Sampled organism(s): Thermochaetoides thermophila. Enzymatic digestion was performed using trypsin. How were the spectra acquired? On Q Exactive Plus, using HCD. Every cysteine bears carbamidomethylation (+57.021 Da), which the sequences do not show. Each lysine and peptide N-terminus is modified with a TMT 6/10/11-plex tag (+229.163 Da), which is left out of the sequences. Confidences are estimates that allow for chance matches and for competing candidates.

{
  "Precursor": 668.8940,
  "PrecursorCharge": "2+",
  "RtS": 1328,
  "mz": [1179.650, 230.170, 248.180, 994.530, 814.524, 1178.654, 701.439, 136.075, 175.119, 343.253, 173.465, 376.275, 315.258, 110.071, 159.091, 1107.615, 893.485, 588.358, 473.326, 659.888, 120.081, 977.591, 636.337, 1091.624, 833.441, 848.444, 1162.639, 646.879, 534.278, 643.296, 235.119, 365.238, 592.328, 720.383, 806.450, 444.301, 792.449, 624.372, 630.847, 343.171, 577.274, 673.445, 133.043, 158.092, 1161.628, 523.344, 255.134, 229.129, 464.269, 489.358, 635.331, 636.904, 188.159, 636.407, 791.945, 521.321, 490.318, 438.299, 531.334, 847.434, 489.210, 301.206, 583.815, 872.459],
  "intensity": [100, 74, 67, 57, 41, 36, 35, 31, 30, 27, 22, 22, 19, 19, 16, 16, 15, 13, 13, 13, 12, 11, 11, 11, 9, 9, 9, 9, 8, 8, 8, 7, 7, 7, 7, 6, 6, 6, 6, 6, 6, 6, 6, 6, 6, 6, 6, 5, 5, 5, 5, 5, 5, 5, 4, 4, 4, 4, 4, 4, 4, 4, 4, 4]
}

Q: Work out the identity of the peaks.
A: y1 = 175.12; y7 = 806.45; y8 = 893.49; y9 = 994.53; b1 = 343.25; b2 = 444.30; b3 = 531.33; b4 = 588.36; b5 = 701.44; b6 = 814.52; b7 = 977.59; b8 = 1091.62; y1-NH3 = 158.09; y2-NH3 = 229.13; y3-NH3 = 343.17; a1 = 315.26; a5 = 673.45; parent-H2O++ = 659.89; immonium Y = 136.08; intact tag = 230.17

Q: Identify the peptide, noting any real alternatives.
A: ITSGILYNAR, 99%